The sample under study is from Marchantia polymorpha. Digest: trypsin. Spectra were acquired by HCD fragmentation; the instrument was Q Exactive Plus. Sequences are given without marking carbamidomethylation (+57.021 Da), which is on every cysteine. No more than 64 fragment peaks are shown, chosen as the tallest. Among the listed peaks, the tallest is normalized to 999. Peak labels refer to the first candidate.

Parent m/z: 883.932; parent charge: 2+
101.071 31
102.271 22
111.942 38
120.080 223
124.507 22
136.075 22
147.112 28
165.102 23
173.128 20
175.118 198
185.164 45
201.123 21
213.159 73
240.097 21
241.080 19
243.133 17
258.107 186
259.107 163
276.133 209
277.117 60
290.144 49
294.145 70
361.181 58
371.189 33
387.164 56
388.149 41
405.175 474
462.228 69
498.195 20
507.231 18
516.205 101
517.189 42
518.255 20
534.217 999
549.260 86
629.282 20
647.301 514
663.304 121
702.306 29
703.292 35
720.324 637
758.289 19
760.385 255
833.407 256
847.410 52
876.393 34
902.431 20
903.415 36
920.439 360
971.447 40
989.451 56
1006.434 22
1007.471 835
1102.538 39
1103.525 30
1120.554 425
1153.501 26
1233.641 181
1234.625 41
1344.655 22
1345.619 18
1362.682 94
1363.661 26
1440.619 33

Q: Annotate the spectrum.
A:
175.12 y1
290.14 y2
361.18 y3
462.23 y4
549.26 y5
663.30 y6
720.32 y7
833.41 y8
920.44 y9
1007.47 y10
1120.55 y11
1233.64 y12
1362.68 y13
277.12 b2
405.18 b3
534.22 b4
647.30 b5
760.39 b6
847.41 b7
703.29 y7-NH3
902.43 y9-H2O
903.42 y9-NH3
989.45 y10-H2O
1102.54 y11-H2O
1103.53 y11-NH3
259.11 b2-H2O
387.16 b3-H2O
388.15 b3-NH3
516.21 b4-H2O
517.19 b4-NH3
173.13 internal-LS-CO
201.12 internal-LS
240.10 internal-QE-H2O
243.13 internal-EL
258.11 internal-QE
276.13 internal-FQ
371.19 internal-QEL
518.26 internal-FQEL
101.07 imm. Q
120.08 imm. F

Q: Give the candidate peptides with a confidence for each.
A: (+42.01)-SFQELLSSLGNSTADR (very high)